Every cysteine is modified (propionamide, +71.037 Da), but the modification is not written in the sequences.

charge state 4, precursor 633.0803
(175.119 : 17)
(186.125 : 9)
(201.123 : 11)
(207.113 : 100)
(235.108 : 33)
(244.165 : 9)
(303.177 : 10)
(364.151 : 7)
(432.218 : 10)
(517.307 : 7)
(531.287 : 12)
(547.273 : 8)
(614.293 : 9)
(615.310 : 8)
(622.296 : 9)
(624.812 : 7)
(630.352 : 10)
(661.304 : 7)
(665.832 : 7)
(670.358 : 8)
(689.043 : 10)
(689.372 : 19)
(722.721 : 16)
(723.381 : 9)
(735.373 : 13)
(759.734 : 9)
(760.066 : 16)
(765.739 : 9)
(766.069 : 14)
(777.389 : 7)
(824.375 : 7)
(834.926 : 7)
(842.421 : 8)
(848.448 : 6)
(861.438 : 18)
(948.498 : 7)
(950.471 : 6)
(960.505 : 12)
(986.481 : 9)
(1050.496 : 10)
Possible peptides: {"SFETGIGKELHEQLVTQDKQNK": "90%"}
Modified residues: none; Formula: C109H177N31O38; Monoisotopic mass: 2528.2871 Da; Precursor mass error: +2.0 ppm; Share of listed intensity explained: 55%; Cleavages seen: 6 of 21; Taxon: Bos taurus; Neutral mass: 2528.292 Da; Order not fixed by the main ion series: S1-F2, G5-L14, T16-D18, K19-K22
Peak assignments:
mz,ion
186.125,int GK
201.123,int VT
207.113,a2+
235.108,b2+
364.151,b3+
517.307,y4+
615.310,y5-NH3+
689.043,y18+++
689.372,y18+++ iso1
722.721,y19+++
765.739,y20+++
766.069,y20+++ iso1
834.926,b15++
861.438,y7+
960.505,y8+
Probably co-isolated: EGHQVALLSGEM(ox)VVEQR/3 at m/z 633.32, with y1+ 175.119, y2+ 303.177, y3+ 432.218, y4+ 531.287, b6+ 622.296, y5+ 630.352, b7+ 735.373, y6+ 777.389

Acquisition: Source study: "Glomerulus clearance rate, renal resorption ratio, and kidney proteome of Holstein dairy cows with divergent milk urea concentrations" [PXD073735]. The sample derives from Bos taurus. Recorded for this sample: strain: German Holstein; material: kidney cortex and medulla; medium: total mixed ration, 15% crude protein. Digestion of the proteins employed trypsin. Mass spectrometer used: Q Exactive HF.